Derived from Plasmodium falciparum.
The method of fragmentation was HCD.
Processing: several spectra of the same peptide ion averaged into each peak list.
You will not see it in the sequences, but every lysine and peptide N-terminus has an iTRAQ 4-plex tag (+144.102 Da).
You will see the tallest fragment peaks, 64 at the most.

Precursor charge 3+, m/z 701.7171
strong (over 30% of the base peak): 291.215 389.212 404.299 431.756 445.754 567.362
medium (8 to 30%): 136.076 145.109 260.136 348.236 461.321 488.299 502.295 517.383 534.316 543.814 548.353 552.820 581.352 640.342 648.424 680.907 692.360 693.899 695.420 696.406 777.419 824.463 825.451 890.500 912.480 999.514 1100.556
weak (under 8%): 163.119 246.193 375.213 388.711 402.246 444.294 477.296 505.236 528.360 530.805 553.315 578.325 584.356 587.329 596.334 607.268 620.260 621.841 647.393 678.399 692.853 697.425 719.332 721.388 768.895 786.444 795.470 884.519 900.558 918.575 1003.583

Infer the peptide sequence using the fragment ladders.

The precursor at m/z 701.7171, charge 3+, has a neutral mass of 2102.129 Da.

y-ion series, C-terminus onward, starting at 19.018 (water plus a proton):
y1 291.215: +272.197 = K(+144.10)
y2 404.299: +113.084 = L/I
y3 567.362: +163.063 = Y
y4 696.406: +129.044 = E
y5 825.451: +129.045 = E
y6 912.480: +87.029 = S
y7 999.514: +87.034 = S
y8 1100.556: +101.042 = T
Subtract the last y ion from the whole peptide (MH+): 1002.58 = an unread stretch

b ions, from the N-terminus, starting at a proton (1.007):
b1 260.136: +259.129 = D with the terminal +144.10
b 777.419: +517.283 = an unread stretch
b 890.500: +113.081 = L/I
b 1003.583: +113.083 = L/I

The steps fix D[517.283]LLTSSEEYLK, where a mass stands for residues that they leave open. L stands for leucine or isoleucine, which have the same mass.

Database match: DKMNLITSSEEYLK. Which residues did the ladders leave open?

517.283 Da is K[iTRAQ4plex]MN, whose residues add up to 517.280.
Peptide mass: 2102.129 Da (calculated).

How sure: 0.99
Assignments:
* 291.22 = y1
* 404.30 = y2
* 567.36 = y3
* 696.41 = y4
* 825.45 = y5
* 912.48 = y6
* 999.51 = y7
* 1100.56 = y8
* 260.14 = b1
* 777.42 = b4
* 389.21 = b4++
* 890.50 = b5
* 445.75 = b5++
* 1003.58 = b6
* 502.30 = b6++
* 552.82 = b7++
* 596.33 = b8++
* 768.90 = b11++
* 678.40 = y4-H2O
* 543.81 = b7-H2O++
* 587.33 = b8-H2O++
* 136.08 = Imm-Y
* 145.11 = intact tag
* 553.32 = b7++ 13C